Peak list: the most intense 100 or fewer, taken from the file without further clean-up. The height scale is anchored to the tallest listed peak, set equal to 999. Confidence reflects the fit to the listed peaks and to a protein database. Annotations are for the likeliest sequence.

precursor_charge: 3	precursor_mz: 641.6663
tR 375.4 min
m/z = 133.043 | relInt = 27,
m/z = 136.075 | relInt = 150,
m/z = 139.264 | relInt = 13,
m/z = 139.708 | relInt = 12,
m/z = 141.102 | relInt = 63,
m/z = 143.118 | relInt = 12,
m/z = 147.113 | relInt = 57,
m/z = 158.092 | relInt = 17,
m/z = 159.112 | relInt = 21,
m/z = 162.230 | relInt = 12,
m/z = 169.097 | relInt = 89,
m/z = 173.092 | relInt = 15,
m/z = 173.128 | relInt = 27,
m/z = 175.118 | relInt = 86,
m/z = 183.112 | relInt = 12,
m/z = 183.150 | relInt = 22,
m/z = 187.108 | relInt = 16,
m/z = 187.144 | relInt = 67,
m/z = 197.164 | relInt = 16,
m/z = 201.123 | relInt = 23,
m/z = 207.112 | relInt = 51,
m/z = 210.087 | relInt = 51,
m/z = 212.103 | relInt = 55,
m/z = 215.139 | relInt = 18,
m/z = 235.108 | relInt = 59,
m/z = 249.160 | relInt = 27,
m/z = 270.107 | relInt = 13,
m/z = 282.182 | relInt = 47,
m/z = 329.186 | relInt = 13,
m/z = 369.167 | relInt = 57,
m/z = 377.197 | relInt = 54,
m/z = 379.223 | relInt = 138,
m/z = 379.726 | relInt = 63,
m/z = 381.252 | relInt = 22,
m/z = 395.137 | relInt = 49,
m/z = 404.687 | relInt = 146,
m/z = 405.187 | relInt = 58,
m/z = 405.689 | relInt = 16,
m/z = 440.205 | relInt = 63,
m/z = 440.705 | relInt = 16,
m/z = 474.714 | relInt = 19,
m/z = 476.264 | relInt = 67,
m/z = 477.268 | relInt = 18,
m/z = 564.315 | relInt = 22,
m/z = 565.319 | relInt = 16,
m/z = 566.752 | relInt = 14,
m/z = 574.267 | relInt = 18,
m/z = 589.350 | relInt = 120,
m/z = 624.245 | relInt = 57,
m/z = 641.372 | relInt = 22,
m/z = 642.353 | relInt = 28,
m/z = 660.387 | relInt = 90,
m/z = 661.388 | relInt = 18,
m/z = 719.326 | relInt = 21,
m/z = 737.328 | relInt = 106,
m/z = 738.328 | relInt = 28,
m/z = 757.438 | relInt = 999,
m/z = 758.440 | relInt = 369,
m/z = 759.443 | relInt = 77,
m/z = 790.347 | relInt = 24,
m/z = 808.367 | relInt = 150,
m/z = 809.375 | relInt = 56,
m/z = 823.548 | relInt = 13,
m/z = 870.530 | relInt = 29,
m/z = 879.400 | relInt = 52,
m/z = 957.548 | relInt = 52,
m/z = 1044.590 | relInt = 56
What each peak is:
175.118 → y1 +R
377.197 → y3 +MA
476.264 → y4 +V
589.350 → y5 +L
660.387 → y6 +A
757.438 → y7 +P
379.223 → y7^2
870.530 → y8 +L
957.548 → y9 +S
1044.590 → y10 +S
235.108 → b2 +YA
395.137 → b3 +C[+57.0215]
624.245 → b6 +ASA
737.328 → b7 +L
808.367 → b8 +A
879.400 → b9 +A
158.092 → y1-17
719.326 → b7-18
207.112 → a2
141.102 → int(PA-28)
169.097 → int(PA)
173.128 → int(SL-28)
183.112 → int(SL-18)
201.123 → int(SL)
282.182 → int(LPA)
381.252 → int(PALV)
133.043 → Imm-C(cam)
136.075 → Imm-Y
379.726 → y7^2 isotope
477.268 → y4 isotope
661.388 → y6 isotope
738.328 → b7 isotope
758.440 → y7 isotope
759.443 → y7 2nd isotope
809.375 → b8 isotope
Sequence: YAC[+57.0215]ASALAASSLPALVMAR (firm)
Modified residues: carbamidomethylation on C3 | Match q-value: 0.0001 | Measured neutral mass: 1921.977 Da

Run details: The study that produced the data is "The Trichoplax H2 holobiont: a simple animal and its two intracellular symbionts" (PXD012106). The biological source of the sample is Trichoplax sp. H2. enzyme=trypsin. Instrument: Q Exactive (fragmentation by HCD).